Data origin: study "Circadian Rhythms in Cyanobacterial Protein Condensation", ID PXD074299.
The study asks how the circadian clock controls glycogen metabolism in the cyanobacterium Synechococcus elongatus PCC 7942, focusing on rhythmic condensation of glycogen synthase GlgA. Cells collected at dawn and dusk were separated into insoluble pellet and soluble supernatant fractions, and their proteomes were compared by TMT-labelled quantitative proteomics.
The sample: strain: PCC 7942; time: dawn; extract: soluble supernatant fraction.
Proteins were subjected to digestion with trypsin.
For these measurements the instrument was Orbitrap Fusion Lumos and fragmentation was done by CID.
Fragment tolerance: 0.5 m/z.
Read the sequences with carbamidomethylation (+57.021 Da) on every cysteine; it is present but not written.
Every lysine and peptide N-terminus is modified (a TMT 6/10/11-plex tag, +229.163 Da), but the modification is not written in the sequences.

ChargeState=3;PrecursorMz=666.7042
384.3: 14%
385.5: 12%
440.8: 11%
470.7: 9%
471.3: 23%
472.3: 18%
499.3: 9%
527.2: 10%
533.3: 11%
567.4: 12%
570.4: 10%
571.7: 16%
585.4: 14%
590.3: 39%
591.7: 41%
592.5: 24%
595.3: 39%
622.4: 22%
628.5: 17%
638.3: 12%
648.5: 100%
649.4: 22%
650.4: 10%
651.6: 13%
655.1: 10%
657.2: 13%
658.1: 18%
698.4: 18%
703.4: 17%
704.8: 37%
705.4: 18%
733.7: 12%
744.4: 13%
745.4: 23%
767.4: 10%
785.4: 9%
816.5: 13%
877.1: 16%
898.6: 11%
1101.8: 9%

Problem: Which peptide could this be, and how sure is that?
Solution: QFHQLGLELLGTADAR
Confidence in the match: 99%

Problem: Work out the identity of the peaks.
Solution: y5 = 533.3 | y6 = 590.3 | b8++ = 591.7 | b9++ = 648.5 | y7 = 703.4 | b10++ = 704.8 | b11++ = 733.7 | y8 = 816.5 | b14++ = 877.1

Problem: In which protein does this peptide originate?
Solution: Histidine--tRNA ligase (hisS, Q31KX6), residues 124 to 139; it is shared, with other genes numbering 1.

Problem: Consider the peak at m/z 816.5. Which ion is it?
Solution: You are looking at y8 at m/z 816.5, which corresponds to the last 8 residues (LLGTADAR), charge 1+.

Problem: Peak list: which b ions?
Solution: b8, b9, b10, b11 and b14.

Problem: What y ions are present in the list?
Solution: y5, y6, y7 and y8.